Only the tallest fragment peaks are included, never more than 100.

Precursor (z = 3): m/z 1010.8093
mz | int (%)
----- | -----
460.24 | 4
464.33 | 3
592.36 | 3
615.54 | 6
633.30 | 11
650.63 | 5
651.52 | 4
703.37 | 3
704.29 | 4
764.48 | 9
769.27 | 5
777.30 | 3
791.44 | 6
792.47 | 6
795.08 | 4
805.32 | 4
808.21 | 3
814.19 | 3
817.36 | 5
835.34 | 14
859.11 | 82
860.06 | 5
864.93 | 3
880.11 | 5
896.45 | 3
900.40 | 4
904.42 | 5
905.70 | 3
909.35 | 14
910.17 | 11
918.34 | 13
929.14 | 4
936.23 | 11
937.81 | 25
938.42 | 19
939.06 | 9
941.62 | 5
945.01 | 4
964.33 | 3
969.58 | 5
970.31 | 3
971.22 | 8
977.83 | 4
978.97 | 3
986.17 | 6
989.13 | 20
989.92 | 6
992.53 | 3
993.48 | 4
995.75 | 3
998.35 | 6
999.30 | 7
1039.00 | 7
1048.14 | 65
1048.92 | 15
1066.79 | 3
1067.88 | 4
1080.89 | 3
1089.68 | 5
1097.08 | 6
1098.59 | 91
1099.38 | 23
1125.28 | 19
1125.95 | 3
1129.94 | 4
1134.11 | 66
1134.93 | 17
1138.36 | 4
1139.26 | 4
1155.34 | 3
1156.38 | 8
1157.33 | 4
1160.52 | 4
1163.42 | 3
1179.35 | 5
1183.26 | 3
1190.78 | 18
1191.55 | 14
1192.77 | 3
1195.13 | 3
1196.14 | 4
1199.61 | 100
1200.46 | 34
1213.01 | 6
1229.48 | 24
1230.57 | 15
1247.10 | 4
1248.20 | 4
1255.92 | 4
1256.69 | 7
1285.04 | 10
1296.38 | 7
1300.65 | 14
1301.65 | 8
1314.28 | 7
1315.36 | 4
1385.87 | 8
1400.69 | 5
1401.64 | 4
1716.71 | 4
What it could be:
* MEDSGIMATAC(mmts)GTPGYVAPEVLAQKPYGK	99%
Chemical formula: C131H208N32O42S4; Error: +1.8 ppm; From protein: Protein kinase domain-containing protein (BEMITA_LOCUS10596, A0A9P0AJT1); Residues: 37-65; Species: Bemisia tabaci
Assigned peaks: y23++ = 1199.61 | y21++ = 1098.59 | y16++ = 859.11 | y22++ = 1134.11 | y20++ = 1048.14 | y18++ = 937.81 | y11 = 1229.48 | y22-H2O++ = 1125.28 | y23-H2O++ = 1190.78 | y11 M+1 = 1230.57 | y12 = 1300.65 | b8 = 835.34 | y17++ = 909.35 | b9-H2O or y27-H2O+++ = 918.34 | b9 = 936.23 | b6 = 633.30 | y25++ = 1285.04 | b11 = 1156.38 | y12 M+1 = 1301.65 | b13 = 1314.28 | b13-H2O = 1296.38 | y7 = 791.44 | y8 = 904.42 | b11 M+1 = 1157.33 | b13 M+1 = 1315.36 | b11-H2O = 1138.36 | b11-H2O M+1 = 1139.26 | y4 = 464.33 | y5 = 592.36

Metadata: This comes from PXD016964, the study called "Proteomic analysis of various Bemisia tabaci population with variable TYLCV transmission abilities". The material is from Bemisia tabaci. Sample conditions: material: whole adult insects; medium: cotton seedlings. Digestion of the proteins employed trypsin. The mass spectrometer was LTQ Orbitrap Velos. Fragment masses are of low resolution, good to about 0.5 m/z.